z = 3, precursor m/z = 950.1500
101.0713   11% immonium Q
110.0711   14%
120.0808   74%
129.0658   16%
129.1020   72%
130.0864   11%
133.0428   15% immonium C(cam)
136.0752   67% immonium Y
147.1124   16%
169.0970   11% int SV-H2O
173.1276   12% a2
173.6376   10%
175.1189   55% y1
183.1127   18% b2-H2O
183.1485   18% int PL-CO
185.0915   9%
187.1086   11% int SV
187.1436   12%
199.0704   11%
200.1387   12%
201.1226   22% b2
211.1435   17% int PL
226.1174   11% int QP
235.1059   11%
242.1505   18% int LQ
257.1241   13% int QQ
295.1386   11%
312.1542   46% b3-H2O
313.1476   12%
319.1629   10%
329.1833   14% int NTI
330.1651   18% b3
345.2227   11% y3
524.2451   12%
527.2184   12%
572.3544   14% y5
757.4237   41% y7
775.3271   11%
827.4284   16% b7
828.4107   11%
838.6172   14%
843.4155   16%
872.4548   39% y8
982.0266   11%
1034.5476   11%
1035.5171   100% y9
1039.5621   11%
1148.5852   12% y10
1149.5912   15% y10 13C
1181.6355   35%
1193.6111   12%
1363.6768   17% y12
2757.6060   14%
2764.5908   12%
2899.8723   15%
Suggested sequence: VTELQQQPLC[Carbamidomethyl]TSVNTIYDNAVQGLR selected as M+1 (90%)
Share of listed intensity explained: 56% | Bonds covered: 11 of 24 | Protein: Leucine-rich repeat-containing protein 59 (LRRC59, Q96AG4) | Protein positions: 268-292 | Order not fixed by the main ion series: V1-T2, L4-Q7, P8-V13, N14-T15, N19-A20, V21-Q22, G23-L24

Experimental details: Organism of origin: Homo sapiens. Protein digestion was performed with trypsin. How were the ions fragmented? By HCD.